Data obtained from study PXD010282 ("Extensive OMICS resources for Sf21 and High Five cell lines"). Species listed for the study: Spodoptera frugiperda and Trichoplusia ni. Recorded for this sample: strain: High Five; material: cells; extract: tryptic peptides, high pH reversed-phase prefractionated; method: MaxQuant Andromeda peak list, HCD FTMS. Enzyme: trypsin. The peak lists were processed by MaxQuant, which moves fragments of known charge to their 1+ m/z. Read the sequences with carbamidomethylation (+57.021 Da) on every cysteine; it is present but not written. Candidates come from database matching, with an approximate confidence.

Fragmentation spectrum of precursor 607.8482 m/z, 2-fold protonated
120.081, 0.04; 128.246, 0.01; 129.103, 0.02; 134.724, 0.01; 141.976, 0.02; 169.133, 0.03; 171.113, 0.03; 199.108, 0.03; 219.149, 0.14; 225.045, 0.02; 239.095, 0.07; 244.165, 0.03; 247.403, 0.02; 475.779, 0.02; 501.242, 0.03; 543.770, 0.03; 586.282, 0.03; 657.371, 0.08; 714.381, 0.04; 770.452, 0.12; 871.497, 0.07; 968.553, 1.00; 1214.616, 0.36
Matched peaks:
- y2, 244.165
- y5, 657.371
- y6, 770.452
- y7, 871.497
- y8, 968.553
- y1-H2O, 129.103
- y8-H2O 2+, 475.779
- a2, 219.149
- internal-PT-CO, 171.113
- internal-PT, 199.108
- Imm-F, 120.081
Proposed peptide: FVPTIQERPK
How sure: secure, 99%
Alternative assignments: none close
Modifications: none
Monoisotopic mass: 1213.6819 Da
Bond coverage: 5 of 9
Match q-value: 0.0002